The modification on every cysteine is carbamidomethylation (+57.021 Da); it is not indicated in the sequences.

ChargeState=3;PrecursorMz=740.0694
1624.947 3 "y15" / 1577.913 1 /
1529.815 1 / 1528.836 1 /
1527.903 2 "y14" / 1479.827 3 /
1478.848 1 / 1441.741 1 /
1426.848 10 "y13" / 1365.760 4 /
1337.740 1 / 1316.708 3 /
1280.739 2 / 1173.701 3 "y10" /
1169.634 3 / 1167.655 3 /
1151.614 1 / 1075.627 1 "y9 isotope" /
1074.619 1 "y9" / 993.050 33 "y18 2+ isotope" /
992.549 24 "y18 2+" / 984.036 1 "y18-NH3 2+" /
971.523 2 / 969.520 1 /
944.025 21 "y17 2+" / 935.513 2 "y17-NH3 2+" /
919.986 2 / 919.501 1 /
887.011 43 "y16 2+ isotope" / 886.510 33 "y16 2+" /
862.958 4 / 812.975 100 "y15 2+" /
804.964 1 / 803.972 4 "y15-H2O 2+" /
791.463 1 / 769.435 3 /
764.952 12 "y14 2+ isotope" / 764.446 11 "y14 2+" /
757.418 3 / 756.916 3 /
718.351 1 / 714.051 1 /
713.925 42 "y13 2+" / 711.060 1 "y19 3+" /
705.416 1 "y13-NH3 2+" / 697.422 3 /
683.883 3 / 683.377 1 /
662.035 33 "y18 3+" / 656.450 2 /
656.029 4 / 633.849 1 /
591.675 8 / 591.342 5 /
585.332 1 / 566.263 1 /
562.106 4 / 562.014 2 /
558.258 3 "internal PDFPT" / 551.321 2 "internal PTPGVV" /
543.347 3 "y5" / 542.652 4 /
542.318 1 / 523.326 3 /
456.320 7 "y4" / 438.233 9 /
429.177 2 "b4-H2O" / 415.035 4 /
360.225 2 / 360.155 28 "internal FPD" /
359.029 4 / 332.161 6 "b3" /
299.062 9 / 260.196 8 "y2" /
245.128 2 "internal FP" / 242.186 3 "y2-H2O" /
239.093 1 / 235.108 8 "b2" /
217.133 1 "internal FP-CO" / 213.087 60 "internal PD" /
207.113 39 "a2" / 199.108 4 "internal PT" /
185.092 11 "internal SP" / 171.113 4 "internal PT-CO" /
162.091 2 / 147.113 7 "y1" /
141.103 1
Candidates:
* SFPDFPTPGVVFRDISPVLK, 0.99
Elemental formula: C106H160N24O28 | Monoisotopic mass: 2217.1834 Da | Precursor mass error: +1.3 ppm | Explained intensity: 82% | Bonds covered: 13 of 19 | From protein: Adenine phosphoribosyltransferase (APRT, P07741) | Species: Homo sapiens

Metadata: Organism: Homo sapiens. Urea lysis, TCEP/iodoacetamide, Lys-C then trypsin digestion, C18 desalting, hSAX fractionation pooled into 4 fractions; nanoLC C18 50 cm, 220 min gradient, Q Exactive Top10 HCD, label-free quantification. Digestion protease: trypsin. The experiment used HCD for fragmentation.